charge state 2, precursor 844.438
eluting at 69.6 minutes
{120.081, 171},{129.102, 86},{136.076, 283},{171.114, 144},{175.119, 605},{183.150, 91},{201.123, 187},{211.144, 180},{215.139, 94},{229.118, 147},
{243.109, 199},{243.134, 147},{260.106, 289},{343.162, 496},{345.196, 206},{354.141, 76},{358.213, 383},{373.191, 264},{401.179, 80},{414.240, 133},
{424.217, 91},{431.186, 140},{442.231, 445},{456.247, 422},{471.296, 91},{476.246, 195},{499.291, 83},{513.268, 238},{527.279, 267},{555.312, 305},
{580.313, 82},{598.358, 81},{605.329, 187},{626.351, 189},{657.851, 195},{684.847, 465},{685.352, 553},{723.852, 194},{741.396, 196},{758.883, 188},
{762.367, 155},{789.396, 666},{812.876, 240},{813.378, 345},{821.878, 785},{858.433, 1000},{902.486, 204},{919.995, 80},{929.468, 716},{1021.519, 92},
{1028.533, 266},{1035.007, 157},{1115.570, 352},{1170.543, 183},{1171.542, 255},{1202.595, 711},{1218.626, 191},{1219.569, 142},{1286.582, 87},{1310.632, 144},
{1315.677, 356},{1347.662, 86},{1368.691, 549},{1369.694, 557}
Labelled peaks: 858.43 (y8) | 929.47 (y9) | 1202.60 (y12) | 175.12 (y1) | 358.21 (int MIL) | 1315.68 (y13) | 1115.57 (y11) | 260.11 (b3) | 1028.53 (y10) | 373.19 (b4) | 345.20 (a4) | 741.40 (b8-H2O) | 476.25 (y4)
Peptide call: AGMILSSVAPGLDTEAR
Confidence in the match: 99%
Other candidates: none
Elemental formula: C71H122N20O25S
Calculated monoisotopic mass: 1686.8611 Da
Matched intensity: 32%
Bond coverage: 9 of 16
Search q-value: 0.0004
Source protein: Peptidase M23B (Pden_2507, A1B500)
Residues: 137-153
Taxon: Paracoccus denitrificans
Order not fixed by the main ion series: A1-M3, P10-D13, T14-A16

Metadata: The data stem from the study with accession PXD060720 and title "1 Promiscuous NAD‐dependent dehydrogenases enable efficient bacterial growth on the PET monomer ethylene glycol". The material is from Paracoccus denitrificans SD1. Recorded for this sample: material: cells. Peptides were generated by digestion with trypsin. Mass spectrometer: Orbitrap Exploris 480. Fragmentation method: HCD.